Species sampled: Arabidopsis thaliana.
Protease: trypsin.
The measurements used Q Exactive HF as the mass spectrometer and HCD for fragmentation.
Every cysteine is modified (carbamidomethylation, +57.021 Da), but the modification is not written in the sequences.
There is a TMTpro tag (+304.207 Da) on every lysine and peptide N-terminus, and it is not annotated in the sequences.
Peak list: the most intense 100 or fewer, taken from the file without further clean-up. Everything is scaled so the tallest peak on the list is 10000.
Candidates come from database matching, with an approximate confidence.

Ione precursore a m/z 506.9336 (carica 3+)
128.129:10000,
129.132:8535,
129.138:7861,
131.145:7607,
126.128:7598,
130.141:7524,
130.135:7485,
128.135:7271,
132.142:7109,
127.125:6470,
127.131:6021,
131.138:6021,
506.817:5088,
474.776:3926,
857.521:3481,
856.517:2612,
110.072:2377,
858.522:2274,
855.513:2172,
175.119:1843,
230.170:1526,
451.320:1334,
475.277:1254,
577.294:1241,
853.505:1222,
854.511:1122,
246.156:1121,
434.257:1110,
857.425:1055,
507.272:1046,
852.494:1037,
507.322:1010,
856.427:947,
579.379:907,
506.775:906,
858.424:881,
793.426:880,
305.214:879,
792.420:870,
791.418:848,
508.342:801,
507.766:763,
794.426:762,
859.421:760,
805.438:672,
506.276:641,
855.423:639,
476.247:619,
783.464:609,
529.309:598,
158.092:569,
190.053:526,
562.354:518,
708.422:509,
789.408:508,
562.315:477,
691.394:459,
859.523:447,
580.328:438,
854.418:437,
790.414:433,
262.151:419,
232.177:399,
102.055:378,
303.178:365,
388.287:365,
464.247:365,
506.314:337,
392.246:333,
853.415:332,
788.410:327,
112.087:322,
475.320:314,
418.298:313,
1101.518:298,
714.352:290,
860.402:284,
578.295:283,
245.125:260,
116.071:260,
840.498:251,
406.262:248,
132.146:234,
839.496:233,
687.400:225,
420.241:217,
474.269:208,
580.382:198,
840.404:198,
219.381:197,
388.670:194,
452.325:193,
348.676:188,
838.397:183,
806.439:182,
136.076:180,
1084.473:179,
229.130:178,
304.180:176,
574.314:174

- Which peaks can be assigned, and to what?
  imm E at 102.055, imm H at 110.072, imm R-NH3 at 112.087, reporter at 126.128, reporter at 127.125, reporter at 127.131, reporter at 128.129, reporter at 128.135, reporter at 129.132, reporter at 129.138, reporter at 130.135, reporter at 130.141, reporter at 131.138, reporter at 131.145, reporter at 132.142, reporter at 132.146, y1-NH3 at 158.092, y1 at 175.119, y2-NH3 at 229.130, y2 at 246.156, tag ion at 305.214, y6-H2O^2+ at 348.676, b1 at 418.298, b2 at 475.320, y4 at 476.247, b3 at 562.354, y5 at 577.294, y5 13C at 578.295, b4 at 691.394, y6 at 714.352, b5-NH3 at 788.410, b5 at 805.438, b5 13C at 806.439, y10-NH3 at 1084.473

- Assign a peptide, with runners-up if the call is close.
  * LGSENHTTEAR (99%)

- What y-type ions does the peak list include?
  y1, y2, y4, y5 and y6.

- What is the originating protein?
  Uricase (At2g26230, O04420), residues 129 to 139; the same sequence is also encoded elsewhere (other genes: 3).